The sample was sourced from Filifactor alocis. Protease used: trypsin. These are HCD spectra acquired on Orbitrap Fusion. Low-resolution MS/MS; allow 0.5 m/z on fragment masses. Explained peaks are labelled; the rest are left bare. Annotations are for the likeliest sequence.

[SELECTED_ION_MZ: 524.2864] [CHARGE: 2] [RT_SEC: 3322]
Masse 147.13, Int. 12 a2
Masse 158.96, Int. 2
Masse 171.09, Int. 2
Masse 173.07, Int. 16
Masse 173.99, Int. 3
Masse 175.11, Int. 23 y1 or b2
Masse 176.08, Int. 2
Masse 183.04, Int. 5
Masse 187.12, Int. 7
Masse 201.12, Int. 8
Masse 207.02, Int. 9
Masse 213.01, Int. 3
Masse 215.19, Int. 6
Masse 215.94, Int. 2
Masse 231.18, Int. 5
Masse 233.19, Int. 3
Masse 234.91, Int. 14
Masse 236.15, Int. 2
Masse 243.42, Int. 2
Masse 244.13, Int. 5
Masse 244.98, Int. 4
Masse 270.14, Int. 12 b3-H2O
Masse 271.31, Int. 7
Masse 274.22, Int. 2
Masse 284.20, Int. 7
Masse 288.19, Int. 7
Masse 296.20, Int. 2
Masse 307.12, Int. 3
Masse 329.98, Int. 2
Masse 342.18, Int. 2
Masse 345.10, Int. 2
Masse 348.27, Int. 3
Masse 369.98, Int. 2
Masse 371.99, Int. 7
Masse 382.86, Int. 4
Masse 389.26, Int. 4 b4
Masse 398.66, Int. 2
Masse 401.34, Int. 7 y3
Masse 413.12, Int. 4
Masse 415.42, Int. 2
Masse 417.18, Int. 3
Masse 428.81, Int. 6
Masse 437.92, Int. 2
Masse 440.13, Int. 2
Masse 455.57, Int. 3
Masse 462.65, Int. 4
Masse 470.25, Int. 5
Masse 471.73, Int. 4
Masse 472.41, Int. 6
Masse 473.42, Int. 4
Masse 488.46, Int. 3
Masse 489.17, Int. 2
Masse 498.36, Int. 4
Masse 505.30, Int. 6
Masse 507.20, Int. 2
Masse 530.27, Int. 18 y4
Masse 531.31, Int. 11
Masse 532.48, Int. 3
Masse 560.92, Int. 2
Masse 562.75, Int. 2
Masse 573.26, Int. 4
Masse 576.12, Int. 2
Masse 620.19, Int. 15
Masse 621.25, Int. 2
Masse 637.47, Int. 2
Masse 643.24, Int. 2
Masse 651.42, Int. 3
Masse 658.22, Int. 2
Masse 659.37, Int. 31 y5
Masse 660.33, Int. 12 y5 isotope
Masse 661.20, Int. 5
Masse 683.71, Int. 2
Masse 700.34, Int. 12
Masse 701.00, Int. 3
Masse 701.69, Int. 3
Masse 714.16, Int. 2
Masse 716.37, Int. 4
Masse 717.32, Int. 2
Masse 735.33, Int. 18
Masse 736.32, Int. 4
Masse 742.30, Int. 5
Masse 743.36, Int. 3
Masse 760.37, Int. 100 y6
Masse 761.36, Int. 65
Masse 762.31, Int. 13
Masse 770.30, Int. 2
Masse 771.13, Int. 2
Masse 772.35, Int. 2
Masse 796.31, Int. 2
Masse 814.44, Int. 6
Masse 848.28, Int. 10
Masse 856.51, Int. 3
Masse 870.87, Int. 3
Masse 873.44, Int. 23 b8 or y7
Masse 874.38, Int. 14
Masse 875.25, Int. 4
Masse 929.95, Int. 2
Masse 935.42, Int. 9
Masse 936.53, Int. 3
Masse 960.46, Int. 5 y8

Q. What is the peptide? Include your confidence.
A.
* SSITEEIIR (99%)